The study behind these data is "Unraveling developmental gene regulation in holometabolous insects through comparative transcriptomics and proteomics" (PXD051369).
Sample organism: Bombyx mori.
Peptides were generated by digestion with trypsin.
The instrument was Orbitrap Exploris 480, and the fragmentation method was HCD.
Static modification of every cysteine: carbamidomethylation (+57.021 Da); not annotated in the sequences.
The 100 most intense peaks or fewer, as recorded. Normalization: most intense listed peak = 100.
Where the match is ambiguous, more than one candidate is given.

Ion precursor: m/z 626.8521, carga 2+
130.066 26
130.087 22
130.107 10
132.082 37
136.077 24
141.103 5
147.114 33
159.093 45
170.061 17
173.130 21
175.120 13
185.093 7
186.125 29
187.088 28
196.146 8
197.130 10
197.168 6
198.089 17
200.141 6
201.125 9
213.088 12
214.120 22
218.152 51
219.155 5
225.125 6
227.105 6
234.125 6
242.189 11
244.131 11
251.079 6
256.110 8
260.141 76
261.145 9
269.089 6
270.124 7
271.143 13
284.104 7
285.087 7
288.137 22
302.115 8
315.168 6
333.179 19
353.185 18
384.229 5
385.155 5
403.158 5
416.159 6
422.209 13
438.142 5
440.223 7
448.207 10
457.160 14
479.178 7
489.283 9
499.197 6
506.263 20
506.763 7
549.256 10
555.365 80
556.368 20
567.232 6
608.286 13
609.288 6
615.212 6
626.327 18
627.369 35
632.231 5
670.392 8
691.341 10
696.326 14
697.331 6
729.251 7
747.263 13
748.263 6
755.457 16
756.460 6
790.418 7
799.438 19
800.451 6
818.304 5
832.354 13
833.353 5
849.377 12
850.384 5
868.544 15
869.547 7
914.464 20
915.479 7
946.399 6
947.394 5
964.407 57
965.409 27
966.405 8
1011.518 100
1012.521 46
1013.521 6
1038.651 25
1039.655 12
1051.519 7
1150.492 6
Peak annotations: y1 (175.12), y5 (555.37), y6 (670.39), y7 (799.44), y8 (914.46), y9 (1011.52), y9++ (506.26), b2 (242.19), int PDED (457.16), y9++ 13C (506.76), y5 13C (556.37), y9 13C (1012.52), y9 13C2 (1013.52)
First choice: LKPDEDPLGIR (firm)
Backbone bonds with an ion: 6 of 10
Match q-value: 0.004
Source protein: Adenylate kinase (100329147, D2Y062)
Location: 10-20
Organism: Bombyx mori
Observed mass: 1251.690 Da
Order taken from the database: L1-K2, P7-I10
Likely co-fragmented peptide: NVGLIQLNRPK, charge 2, m/z 626.38; its peaks: y1 (147.11), b2 (214.12), b3 (271.14), b4 (384.23), y6 (755.46), y7 (868.54), y9 (1038.65)